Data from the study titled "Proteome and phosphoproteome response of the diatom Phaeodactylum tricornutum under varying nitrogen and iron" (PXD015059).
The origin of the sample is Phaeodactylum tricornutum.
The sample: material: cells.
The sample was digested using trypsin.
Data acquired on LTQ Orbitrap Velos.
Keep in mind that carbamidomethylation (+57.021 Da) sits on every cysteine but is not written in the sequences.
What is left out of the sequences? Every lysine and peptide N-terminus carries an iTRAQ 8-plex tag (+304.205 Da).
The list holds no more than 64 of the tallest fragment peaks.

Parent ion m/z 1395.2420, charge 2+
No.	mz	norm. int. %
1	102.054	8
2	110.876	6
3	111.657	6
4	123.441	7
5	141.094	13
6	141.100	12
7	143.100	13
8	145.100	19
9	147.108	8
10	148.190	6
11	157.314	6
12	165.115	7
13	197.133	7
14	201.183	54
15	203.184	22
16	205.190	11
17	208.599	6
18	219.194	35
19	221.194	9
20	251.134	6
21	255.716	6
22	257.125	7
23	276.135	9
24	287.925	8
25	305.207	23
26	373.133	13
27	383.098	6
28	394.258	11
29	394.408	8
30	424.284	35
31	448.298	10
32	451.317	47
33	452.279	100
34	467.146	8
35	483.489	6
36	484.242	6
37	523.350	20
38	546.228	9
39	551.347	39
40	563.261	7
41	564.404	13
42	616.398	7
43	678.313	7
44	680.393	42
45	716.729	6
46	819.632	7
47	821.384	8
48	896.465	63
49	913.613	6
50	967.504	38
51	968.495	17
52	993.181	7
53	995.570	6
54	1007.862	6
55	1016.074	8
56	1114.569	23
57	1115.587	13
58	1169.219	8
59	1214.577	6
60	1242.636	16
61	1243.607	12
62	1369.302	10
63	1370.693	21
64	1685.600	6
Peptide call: FVETDAFQQLLENEEQLK (prob. 0.99)
Calculated monoisotopic mass: 2788.4744 Da | Matched intensity: 50% | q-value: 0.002 | Residues whose order the peaks leave open: T4-D5, L10-Q16
Peak annotations: 451.317: y1, 564.404: y2, 452.279: b1, 551.347: b2, 680.393: b3, 896.465: b5, 967.504: b6, 1114.569: b7, 1242.636: b8, 1370.693: b9, 424.284: a1, 523.350: a2, 257.125: internal QQ, 276.135: internal FQ, 373.133: internal ENE, 102.054: immonium E